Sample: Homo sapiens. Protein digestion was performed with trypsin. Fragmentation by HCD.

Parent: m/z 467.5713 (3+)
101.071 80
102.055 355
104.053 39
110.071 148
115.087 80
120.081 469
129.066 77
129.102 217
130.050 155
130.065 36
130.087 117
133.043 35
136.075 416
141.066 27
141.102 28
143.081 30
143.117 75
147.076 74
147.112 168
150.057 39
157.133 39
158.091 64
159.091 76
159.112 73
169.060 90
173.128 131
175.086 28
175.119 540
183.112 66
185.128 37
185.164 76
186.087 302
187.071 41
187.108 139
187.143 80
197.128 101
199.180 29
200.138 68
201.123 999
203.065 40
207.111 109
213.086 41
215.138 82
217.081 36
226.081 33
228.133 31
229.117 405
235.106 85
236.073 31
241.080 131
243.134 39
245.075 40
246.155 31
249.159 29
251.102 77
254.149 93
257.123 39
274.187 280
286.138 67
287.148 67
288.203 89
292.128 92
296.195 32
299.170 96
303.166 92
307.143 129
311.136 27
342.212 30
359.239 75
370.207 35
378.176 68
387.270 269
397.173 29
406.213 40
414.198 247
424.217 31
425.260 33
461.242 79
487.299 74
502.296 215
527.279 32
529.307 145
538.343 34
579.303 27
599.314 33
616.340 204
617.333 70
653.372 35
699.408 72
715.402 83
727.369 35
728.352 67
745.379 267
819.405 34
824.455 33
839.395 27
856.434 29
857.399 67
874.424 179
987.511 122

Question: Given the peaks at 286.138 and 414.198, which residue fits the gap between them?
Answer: A gap of 128.060 fits glutamine (Q), residue mass 128.059.

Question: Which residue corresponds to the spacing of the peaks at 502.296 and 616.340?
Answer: The two peaks differ by 114.044; this matches asparagine (N), residue mass 114.043.

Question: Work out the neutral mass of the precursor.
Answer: It comes to 1399.692 Da, via (m/z − 1.00728) × 3.

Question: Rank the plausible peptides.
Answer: DLGQIEENDLVR
Posterior probability: 99%
Also possible: none close

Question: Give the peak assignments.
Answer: 101.071 immonium Q, 102.055 immonium E, 158.091 y1-NH3, 175.119 y1, 201.123 a2, 229.117 b2, 274.187 y2, 286.138 b3, 299.170 internal LGQ, 387.270 y3, 397.173 b4-NH3, 414.198 b4, 502.296 y4, 527.279 b5, 599.314 y5-NH3, 616.340 y5, 727.369 y6-H2O, 728.352 y6-NH3, 745.379 y6, 857.399 y7-NH3, 874.424 y7, 987.511 y8

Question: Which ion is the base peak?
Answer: mz=201.123; ion=a2; description=the first 2 residues (DL), charge 1+, minus CO

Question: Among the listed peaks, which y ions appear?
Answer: y1, y2, y3, y4, y5, y6, y7 and y8.

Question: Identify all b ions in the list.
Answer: b2, b3, b4 and b5.